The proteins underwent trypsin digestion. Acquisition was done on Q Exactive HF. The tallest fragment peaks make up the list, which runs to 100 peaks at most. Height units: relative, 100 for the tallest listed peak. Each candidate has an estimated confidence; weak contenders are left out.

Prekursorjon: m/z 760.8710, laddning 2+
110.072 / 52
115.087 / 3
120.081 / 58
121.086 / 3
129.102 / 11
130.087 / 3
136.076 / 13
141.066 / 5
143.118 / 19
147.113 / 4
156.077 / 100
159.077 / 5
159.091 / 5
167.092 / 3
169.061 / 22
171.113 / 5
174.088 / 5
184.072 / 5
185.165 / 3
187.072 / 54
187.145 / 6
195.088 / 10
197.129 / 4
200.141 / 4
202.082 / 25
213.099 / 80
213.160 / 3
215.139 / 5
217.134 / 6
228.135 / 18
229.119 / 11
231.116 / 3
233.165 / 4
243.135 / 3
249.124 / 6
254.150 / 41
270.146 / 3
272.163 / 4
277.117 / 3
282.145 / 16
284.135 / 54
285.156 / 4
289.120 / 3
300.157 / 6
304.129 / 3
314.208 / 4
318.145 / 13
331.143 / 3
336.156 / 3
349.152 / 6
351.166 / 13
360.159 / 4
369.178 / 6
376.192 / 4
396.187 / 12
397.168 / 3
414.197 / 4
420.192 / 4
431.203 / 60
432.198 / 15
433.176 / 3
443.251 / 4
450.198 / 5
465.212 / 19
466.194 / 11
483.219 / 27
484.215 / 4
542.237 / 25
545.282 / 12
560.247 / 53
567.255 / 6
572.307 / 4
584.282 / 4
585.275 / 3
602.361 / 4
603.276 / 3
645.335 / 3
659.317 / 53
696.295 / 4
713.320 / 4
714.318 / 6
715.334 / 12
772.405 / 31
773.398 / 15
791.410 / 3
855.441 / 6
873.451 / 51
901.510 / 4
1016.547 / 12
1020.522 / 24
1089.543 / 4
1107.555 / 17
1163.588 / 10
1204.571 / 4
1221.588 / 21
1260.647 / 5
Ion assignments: y1 +H (156.077), y2 +G (213.099), y3 +A (284.135), y4 +F (431.203), y5 +E (560.247), y6 +V (659.317), y7 +L (772.405), y8 +T (873.451), y9 +F (1020.522), y10 +S (1107.555), y11 +N (1221.588), b2 +EG (187.072), b3 +I (300.157), b4 +N (414.197), y2-H2O (195.088), y5-H2O (542.237), y8-H2O (855.441), y10-H2O (1089.543), y10-H2O^2 (545.282), y11-NH3 (1204.571), b2-H2O (169.061), b3-H2O (282.145), b4-H2O (396.187), b4-NH3 (397.168), b5-H2O (483.219), a2 (159.077), a3 (272.163), int(GI-CO) (143.118), int(GI) (171.113), int(NS-CO) (174.088), int(NS-H2O) (184.072), int(LV-CO) (185.165), int(TL-CO) (187.145), int(TL-H2O) (197.129), int(IN-CO) (200.141), int(NS) (202.082), int(LV) (213.160), int(TL) (215.139), int(IN) (228.135), int(VE) (229.119), int(FT) (249.124), int(EF) (277.117), int(GIN) (285.156), int(TLV) (314.208), int(SFT-H2O) (318.145), int(NSF-H2O) (331.143), int(SFT) (336.156), int(NSF) (349.152), int(TLVE) (443.251), int(NSFT) (450.198), imm. H (110.072), imm. F (120.081), imm. F M+1 (121.086)
ID: EGINSFTLVEFAGH - 99%
Mods: none; Chemical formula: C69H101N17O22; Error: -2.1 ppm; Explained intensity: 78%; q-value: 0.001; Precursor neutral mass: 1519.727 Da; Order taken from the database: E1-G2